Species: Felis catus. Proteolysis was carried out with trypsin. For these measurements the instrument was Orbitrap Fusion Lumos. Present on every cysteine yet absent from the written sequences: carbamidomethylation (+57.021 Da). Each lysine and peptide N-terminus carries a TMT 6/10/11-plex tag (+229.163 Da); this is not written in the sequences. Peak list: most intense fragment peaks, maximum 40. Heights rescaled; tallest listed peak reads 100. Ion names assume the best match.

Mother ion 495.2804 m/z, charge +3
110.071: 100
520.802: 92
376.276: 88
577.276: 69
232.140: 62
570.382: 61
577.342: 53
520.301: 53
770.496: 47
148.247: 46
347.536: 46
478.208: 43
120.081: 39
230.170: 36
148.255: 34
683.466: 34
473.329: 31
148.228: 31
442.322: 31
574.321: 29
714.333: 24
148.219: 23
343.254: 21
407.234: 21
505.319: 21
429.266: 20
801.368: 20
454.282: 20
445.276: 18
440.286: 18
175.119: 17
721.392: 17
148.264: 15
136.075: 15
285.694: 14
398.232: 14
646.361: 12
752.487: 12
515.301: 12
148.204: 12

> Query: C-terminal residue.
Arginine (R).

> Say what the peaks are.
175.119 = y1, 232.140 = y2, 478.208 = y4, 577.276 = y5, 714.333 = y6, 801.368 = y7, 343.254 = b1, 442.322 = b2, 570.382 = b3, 683.466 = b4, 770.496 = b5, 454.282 = b6^2, 752.487 = b5-18, 445.276 = b6-18^2, 646.361 = b10-18^2, 110.071 = imm(H), 230.170 = cleaved tag

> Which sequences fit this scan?
IVQLSHVMDGR 0.99